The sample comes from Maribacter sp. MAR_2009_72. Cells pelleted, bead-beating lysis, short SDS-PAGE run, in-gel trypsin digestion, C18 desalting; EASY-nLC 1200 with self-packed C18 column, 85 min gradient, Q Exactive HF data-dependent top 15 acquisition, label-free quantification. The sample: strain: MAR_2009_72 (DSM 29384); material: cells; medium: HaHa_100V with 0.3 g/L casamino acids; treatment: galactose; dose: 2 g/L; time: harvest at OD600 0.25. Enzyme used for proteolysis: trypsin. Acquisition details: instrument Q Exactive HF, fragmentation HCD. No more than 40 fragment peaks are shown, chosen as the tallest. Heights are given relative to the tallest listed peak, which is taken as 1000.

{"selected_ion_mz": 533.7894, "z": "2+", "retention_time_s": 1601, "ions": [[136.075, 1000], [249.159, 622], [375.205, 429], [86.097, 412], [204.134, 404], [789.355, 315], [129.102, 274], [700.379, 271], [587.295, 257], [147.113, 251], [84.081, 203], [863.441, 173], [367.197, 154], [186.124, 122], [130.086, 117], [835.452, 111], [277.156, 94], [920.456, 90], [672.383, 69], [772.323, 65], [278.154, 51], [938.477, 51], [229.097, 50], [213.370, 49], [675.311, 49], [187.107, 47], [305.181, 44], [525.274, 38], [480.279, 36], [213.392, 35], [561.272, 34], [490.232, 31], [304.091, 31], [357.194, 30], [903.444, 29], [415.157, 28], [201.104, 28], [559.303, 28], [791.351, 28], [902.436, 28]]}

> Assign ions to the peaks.
- 147.113: y_1 +K
- 204.134: y_2 +G
- 367.197: y_3 +Y
- 480.279: y_4 +L
- 587.295: b_5
- 700.379: b_6 +L
- 863.441: b_7 +Y
- 920.456: b_8 +G
- 129.102: y_1-H2O
- 130.086: y_1-NH3
- 186.124: y_2-H2O
- 187.107: y_2-NH3
- 903.444: b_8-NH3
- 559.303: a_5
- 672.383: a_6
- 835.452: a_7
- 525.274: p-NH3++
- 84.081: Imm-K-NH3
- 86.097: Imm-L/I
- 136.075: Imm-Y

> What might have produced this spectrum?
#1 RVMAELYGK (prob. 0.99)
Likely also present: YINNADPMK (2+), giving b_2 277.156, y_2 278.154, y_3 375.205, y_4 490.232, y_5 561.272, y_6 675.311, y_7 789.355, y_8 902.436